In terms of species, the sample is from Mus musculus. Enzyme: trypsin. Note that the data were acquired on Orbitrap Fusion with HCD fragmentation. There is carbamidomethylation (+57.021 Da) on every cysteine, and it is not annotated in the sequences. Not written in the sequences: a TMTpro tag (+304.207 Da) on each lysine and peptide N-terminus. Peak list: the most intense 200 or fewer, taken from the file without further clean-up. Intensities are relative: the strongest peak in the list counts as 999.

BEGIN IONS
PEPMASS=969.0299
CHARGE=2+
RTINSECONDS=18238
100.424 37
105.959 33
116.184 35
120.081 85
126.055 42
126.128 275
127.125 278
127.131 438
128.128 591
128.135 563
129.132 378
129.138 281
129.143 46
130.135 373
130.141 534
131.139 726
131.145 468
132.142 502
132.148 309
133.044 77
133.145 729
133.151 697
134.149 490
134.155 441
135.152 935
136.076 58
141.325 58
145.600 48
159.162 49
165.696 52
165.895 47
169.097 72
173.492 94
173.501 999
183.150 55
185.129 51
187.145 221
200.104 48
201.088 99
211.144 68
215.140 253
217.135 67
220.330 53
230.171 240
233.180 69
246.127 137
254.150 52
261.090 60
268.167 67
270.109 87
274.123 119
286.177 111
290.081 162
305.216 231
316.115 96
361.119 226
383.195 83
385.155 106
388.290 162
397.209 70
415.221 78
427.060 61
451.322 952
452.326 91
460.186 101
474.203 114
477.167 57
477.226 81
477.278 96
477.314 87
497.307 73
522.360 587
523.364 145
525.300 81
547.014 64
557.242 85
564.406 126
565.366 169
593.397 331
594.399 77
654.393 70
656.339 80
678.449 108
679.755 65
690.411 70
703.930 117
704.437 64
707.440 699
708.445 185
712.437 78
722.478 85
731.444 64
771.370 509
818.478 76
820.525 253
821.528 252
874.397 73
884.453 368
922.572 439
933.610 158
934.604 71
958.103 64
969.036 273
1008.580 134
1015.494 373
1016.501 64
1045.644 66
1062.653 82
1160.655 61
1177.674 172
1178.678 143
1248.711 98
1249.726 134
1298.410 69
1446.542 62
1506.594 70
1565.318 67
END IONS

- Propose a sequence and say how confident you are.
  {"GYMDLMPFINK": "high, 99%"}

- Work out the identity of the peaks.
  y1 451.322
y2 565.366
y3 678.449
y5 922.572
b2 525.300
b3 656.339
b4 771.370
b5 884.453
b6 1015.494
a2 497.307
precursor++ 969.036
imm F 120.081
imm Y 136.076
whole tag 305.216
reporter 126.128
reporter 127.125
reporter 127.131
reporter 128.128
reporter 128.135
reporter 129.132
reporter 129.138
reporter 129.143
reporter 130.135
reporter 130.141
reporter 131.139
reporter 131.145
reporter 132.142
reporter 132.148
reporter 133.145
reporter 133.151
reporter 134.149
reporter 134.155
reporter 135.152
y1 iso1 452.326
b6 iso1 1016.501

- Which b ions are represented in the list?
  b2, b3, b4, b5 and b6.

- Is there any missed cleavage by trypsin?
  None were missed.

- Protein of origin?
  Thioredoxin-like protein 1 (Txnl1, Q8CDN6), residues 122 to 132.